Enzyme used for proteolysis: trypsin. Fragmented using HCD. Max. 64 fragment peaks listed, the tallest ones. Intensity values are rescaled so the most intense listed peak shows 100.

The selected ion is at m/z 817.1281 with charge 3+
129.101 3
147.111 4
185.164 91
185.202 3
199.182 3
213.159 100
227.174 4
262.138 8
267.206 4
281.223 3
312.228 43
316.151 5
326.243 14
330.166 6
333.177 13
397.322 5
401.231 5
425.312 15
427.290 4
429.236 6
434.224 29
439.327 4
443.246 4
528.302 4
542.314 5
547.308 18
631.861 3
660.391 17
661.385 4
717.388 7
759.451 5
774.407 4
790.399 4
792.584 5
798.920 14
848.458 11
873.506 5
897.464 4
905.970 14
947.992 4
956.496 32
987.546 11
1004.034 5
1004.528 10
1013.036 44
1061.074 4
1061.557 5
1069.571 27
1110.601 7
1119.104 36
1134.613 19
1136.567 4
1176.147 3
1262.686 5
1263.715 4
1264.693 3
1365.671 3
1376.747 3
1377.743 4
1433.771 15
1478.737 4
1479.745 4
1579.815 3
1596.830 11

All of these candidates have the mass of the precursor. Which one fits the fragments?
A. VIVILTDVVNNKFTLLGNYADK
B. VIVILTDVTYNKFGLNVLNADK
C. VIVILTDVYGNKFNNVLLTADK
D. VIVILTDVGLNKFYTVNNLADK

Answer: C, VIVILTDVYGNKFNNVLLTADK. How many b and y ions does each candidate match? 14 for A, 14 for B, 26 for C and 14 for D.

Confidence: 99%
Fragment annotation: y1-H2O at 129.101, y1 at 147.111, a2 at 185.164, internal IL-CO at 199.182, b2 at 213.159, internal IL at 227.174, y2 at 262.138, b3 at 312.228, y3-NH3 at 316.151, internal IVI at 326.243, internal LTD at 330.166, y3 at 333.177, b4 at 425.312, internal VILT at 427.290, internal LTDV at 429.236, y4 at 434.224, internal IVIL at 439.327, internal ILTD at 443.246, y5 at 547.308, y11²⁺ at 631.861, y6 at 660.391, y13²⁺ at 717.388, y7 at 759.451, y14-NH3²⁺ at 790.399, y14²⁺ at 798.920, y15²⁺ at 848.458, y8 at 873.506, y16-NH3²⁺ at 897.464, y16²⁺ at 905.970, y17-NH3²⁺ at 947.992, y17²⁺ at 956.496, y9 at 987.546, y18-H2O²⁺ at 1004.034, y18-NH3²⁺ at 1004.528, y18²⁺ at 1013.036, y19-NH3²⁺ at 1061.074, y19²⁺ at 1069.571, y20-NH3²⁺ at 1110.601, y20²⁺ at 1119.104, y10 at 1134.613, y11 at 1262.686, y12 at 1376.747, y12+i at 1377.743, y13 at 1433.771, y14-NH3 at 1579.815, y14 at 1596.830